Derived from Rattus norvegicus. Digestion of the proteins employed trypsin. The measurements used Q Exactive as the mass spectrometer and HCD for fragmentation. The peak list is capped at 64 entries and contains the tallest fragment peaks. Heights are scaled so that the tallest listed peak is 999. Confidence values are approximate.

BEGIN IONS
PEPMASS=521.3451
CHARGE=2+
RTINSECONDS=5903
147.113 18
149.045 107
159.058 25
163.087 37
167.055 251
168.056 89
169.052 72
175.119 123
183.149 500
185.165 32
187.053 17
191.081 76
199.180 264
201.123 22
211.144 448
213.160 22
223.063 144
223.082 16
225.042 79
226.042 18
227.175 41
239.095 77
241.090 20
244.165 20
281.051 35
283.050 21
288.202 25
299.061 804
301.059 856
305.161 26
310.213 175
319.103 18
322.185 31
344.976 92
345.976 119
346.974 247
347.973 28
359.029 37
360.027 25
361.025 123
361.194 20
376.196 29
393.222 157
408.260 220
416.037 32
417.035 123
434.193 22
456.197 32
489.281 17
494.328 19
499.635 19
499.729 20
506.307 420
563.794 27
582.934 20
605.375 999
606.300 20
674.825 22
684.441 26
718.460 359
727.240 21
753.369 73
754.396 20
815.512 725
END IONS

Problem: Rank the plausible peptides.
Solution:
1. LLPLVIAFR (99%)

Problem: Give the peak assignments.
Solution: 175.119 y1; 322.185 y2; 393.222 y3; 506.307 y4; 605.375 y5; 718.460 y6; 815.512 y7; 408.260 y7^2; 227.175 b2; 305.161 y2-NH3; 376.196 y3-NH3; 489.281 y4-NH3; 199.180 a2; 310.213 int PLV

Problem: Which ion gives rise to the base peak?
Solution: That peak, m/z 605.375, is y5: the last 5 residues (VIAFR), charge 1+.

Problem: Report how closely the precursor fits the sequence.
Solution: Theory gives m/z 521.3446; the error is then +1.0 ppm.